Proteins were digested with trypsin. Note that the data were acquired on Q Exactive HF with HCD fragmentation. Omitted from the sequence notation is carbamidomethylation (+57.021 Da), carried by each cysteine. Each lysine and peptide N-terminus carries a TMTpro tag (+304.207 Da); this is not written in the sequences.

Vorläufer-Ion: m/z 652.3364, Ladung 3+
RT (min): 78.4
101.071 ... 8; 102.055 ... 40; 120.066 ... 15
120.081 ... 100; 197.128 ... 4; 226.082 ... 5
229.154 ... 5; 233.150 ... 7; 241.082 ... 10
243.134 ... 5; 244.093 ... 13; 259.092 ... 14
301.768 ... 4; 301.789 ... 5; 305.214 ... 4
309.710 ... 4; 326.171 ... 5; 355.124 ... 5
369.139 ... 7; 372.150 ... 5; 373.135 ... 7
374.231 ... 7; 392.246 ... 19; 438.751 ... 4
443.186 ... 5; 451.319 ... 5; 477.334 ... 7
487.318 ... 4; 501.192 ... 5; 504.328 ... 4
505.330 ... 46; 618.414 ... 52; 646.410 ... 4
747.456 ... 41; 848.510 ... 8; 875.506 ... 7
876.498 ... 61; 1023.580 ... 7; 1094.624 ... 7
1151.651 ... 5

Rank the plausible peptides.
{"SIIEEFAGANEEQLT": 0.99}

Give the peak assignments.
120.066 y1
233.150 y2
392.246 b1
505.330 b2
618.414 b3
747.456 b4
876.498 b5
102.055 y1-H2O
487.318 b2-H2O
477.334 a2
848.510 a5
226.082 NE-H2O internal
241.082 EE-H2O internal
243.134 IE internal
244.093 NE internal
259.092 EE internal
355.124 NEE-H2O internal
372.150 GANE internal
373.135 NEE internal
501.192 NEEQ internal
101.071 Q immonium
120.081 F immonium
305.214 intact tag

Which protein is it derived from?
Probable nicotianamine synthase 4 (NAS4, Q9C7X5), residues 310 to 324; number of other genes with the same peptide: 3.

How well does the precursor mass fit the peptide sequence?
The calculated m/z comes out at 652.3358, for an error of +0.9 ppm.

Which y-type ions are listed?
y1 and y2.

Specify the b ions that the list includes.
b1, b2, b3, b4 and b5.